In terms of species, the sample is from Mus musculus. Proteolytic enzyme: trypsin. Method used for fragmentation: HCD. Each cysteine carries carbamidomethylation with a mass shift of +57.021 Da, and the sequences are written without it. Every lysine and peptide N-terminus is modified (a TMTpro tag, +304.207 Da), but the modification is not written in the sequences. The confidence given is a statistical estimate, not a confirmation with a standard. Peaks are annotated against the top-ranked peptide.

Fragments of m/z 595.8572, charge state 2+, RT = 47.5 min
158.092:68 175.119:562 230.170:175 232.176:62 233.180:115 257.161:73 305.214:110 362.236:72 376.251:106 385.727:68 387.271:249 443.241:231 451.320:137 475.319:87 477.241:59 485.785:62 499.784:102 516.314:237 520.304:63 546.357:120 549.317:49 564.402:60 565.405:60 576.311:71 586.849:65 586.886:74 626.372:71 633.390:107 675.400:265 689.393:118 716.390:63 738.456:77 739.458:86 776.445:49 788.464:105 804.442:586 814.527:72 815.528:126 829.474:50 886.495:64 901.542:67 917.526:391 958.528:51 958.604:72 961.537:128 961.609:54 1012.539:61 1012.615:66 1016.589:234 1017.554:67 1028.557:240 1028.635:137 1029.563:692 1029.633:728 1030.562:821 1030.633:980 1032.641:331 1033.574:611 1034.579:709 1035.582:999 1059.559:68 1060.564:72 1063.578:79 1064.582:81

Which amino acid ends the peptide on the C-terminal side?
Arginine, i.e. R.

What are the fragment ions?
- y1, 175.119
- y3, 387.271
- y4, 516.314
- y6, 716.390
- y7, 829.474
- b1, 362.236
- b2, 475.319
- b3, 546.357
- b4, 675.400
- b5, 804.442
- b6, 917.526
- b7, 1016.589
- y1-NH3, 158.092
- y2-NH3, 257.161
- a5, 776.445
- p-H2O++, 586.849
- intact tag, 305.214

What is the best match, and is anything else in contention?
GLAEELVR (almost certain, 99%)

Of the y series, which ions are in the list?
y1, y3, y4, y6 and y7.

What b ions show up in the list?
b1, b2, b3, b4, b5, b6 and b7.

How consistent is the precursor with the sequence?
The computed m/z is 595.8568; the error is therefore +0.6 ppm.

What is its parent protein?
Pyruvate carboxylase, mitochondrial (Pc, Q05920), residues 725 to 732 (not unique: other genes encoding it, 1).